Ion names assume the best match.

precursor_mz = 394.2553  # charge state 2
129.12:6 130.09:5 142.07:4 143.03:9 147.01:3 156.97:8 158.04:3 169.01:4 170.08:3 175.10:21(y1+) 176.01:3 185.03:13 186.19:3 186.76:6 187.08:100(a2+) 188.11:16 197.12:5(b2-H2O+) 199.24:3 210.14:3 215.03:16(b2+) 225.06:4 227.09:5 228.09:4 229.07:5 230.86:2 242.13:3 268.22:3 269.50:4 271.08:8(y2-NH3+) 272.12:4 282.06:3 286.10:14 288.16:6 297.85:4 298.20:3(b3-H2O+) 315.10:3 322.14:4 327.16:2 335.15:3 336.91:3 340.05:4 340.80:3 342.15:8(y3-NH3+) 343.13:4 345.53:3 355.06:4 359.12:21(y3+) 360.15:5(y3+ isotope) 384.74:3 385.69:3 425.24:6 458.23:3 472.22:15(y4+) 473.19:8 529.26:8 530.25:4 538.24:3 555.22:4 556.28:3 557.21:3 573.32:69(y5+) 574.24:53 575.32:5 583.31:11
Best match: TLTLALR [0.99]
Modified residues: none
Elemental formula: C35H66N10O10
Calculated monoisotopic mass: 786.4963 Da
Share of listed intensity explained: 47%
Backbone bonds with an ion: 4 of 6
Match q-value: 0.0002
Protein match: Response regulator receiver modulated serine phosphatase with GAF sensor (Tery_4817, Q10VG0)
Organism: Trichodesmium erythraeum
Stretches of unproven order: T1-L2, A5-L6

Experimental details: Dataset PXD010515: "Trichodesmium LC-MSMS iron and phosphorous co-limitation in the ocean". The material is from Trichodesmium erythraeum IMS101. Recorded for this sample: strain: IMS101. Digested with trypsin. MS instrument: Orbitrap Fusion. Fragment m/z values are accurate only to about 0.5.